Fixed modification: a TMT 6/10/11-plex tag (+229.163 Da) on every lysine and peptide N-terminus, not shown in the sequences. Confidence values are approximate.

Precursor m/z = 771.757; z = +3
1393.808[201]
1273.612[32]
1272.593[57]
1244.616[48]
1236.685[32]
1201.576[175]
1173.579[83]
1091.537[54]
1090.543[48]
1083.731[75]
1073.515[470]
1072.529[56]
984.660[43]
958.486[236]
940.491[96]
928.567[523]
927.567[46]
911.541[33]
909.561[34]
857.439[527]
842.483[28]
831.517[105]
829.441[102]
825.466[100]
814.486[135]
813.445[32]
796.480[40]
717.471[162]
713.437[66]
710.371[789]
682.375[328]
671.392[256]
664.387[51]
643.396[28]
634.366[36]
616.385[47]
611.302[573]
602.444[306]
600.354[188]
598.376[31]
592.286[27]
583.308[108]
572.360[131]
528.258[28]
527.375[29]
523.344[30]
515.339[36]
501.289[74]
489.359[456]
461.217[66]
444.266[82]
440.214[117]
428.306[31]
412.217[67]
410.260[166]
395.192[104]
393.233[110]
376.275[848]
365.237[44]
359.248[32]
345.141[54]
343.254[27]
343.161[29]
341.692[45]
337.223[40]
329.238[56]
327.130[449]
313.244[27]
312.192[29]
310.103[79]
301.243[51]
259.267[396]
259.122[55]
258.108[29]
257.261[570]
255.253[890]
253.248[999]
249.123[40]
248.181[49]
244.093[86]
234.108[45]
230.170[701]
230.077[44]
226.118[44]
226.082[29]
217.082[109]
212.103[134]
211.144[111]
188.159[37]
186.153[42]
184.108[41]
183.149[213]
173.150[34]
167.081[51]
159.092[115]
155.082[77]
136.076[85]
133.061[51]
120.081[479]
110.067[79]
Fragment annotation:
y1: 376.275
b3: 710.371
whole tag: 230.170
b2: 611.302
b4: 857.439
y6: 928.567
Imm-F: 120.081
b6: 1073.515
y2: 489.359
int(PND): 327.130
a3: 682.375
y3: 602.444
b5: 958.486
int(LP-CO): 183.149
b7: 1201.576
y4: 717.471
y5-NH3: 814.486
int(PN): 212.103
int(LPND): 440.214
Imm-W: 159.092
int(LP): 211.144
b1: 393.233
int(TD): 217.082
a2: 583.308
y5: 831.517
a4: 829.441
int(DQ): 244.093
Imm-Y: 136.076
a7: 1173.579
int(TDQ): 345.141
int(ND): 230.077
a1: 365.237
int(PN-CO): 184.108
int(FT): 249.123
y6-NH3: 911.541
y1-NH3: 359.248
int(NDL): 343.161
Leading candidate: YW[Dioxidation]VFTDQALPNDLIK - very likely
Modifications: dioxidation on W2; Molecular formula: C103[13C]8H167N21[15N]2O30; Calculated mass: 2312.2458 Da; Matched intensity: 58%; Cleavages seen: 13 of 14; Observed mass: 2312.249 Da

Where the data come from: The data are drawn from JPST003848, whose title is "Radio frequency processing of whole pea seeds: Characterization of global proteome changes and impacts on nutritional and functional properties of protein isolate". The origin of the sample is Lathyrus oleraceus subsp. oleraceus. Sample conditions: material: seed protein isolate. The proteins were cleaved with trypsin. The instrument in this experiment was Q Exactive.